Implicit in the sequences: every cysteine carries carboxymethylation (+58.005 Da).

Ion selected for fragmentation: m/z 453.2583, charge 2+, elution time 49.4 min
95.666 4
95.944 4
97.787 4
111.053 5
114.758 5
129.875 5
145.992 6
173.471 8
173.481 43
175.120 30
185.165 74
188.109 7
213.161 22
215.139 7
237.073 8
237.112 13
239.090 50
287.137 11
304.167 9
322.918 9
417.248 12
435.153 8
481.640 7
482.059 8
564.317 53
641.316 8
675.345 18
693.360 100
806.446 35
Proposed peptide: VIEFLER, probability 0.99
Calculated mass: 904.5018 Da | Precursor mass error: +0.3 ppm | Matched intensity: 64% | Bonds covered: 6 of 6 | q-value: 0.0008 | Neutral mass: 904.502 Da
Explained peaks:
y_1: 175.12
a_2: 185.17
b_2: 213.16
y_2-17: 287.14
y_2: 304.17
y_3: 417.25
y_4: 564.32
y_5-18: 675.35
y_5: 693.36
y_6: 806.45

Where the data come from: Sample organism: Mytilus edulis. Protease for the digest: trypsin. Acquired on Orbitrap Fusion.